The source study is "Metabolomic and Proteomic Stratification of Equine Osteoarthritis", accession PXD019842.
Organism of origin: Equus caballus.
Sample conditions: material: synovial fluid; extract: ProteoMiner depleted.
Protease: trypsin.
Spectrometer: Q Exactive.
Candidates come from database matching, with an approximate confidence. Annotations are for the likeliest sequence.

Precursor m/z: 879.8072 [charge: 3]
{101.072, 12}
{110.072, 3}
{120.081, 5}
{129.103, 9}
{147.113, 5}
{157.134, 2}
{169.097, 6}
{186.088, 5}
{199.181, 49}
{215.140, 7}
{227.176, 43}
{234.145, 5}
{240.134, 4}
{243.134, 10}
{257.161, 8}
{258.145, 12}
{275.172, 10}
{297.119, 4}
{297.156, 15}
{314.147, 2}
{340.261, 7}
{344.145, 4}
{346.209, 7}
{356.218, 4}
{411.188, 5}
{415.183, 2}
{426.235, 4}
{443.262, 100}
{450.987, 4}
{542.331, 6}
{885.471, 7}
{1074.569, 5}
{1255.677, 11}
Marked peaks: 147.113 y1 +K, 275.172 y2 +Q, 346.209 y3 +A, 443.262 y4 +P, 542.331 y5 +V, 885.471 y8 +DDL, 227.176 b2 +LL, 340.261 b3 +I, 1255.677 b10, 129.103 y1-H2O, 257.161 y2-H2O, 258.145 y2-NH3, 426.235 y4-NH3, 199.181 a2, 169.097 PA internal, 186.088 QG internal, 215.140 IE-CO internal, 243.134 IE internal, 297.156 PAQ internal, 314.147 QGQ internal, 344.145 IDD internal, 356.218 LIE internal, 415.183 AIDD internal, 101.072 imm(Q)
What it could be:
- LLIEMEQRLEQGQAIDDLVPAQK (good, 90%)
Bond coverage: 9 of 22